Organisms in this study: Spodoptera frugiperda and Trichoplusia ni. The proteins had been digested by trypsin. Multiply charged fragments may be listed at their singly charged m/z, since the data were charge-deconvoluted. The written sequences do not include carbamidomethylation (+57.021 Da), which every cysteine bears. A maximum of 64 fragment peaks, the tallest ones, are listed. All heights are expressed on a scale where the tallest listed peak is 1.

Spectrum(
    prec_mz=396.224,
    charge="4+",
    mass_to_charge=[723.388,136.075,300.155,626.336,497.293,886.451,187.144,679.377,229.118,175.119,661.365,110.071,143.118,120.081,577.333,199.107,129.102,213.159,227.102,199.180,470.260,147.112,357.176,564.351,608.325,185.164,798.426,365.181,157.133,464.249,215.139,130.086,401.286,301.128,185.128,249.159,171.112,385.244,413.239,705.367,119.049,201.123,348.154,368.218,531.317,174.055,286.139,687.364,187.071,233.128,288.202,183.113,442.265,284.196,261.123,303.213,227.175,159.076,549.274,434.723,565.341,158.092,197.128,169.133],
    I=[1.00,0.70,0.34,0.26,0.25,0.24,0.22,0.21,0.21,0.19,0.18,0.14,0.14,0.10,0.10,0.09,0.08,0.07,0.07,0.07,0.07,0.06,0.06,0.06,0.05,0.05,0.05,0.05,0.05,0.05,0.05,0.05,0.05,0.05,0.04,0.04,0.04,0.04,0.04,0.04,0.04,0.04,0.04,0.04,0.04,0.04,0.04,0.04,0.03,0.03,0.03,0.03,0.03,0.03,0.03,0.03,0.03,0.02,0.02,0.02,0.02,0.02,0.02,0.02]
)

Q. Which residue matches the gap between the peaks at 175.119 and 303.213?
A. A difference of 128.094 is observed; it matches lysine (K), residue mass 128.095.

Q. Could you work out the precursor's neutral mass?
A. That works out to 1580.867 Da: (m/z − 1.00728) × 4.

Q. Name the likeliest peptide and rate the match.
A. IDALLGIYPEGHKR
Assignment confidence: near certain, 99%
Could also be: none

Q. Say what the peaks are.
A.
175.119: y1
303.213: y2
497.293: y4
626.336: y5
723.388: y6
886.451: y7
229.118: b2
300.155: b3
413.239: b4
158.092: y1-NH3
608.325: y5-H2O
434.723: y7-H2O^2
201.123: a2
385.244: a4
143.118: internal LG-CO
157.133: internal AL-CO
159.076: internal DA-CO
171.112: internal LG
185.128: internal AL
187.071: internal DA
199.107: internal PE-CO
199.180: internal LL-CO
227.102: internal PE
227.175: internal LL
233.128: internal YP-CO
261.123: internal YP
284.196: internal LLG
549.274: internal PEGHK
110.071: imm H
136.075: imm Y

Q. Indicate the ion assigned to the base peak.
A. What appears at m/z 723.388 is y6, namely the last 6 residues (PEGHKR), charge 1+.

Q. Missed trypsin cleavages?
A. Missed sites: 1, after K13.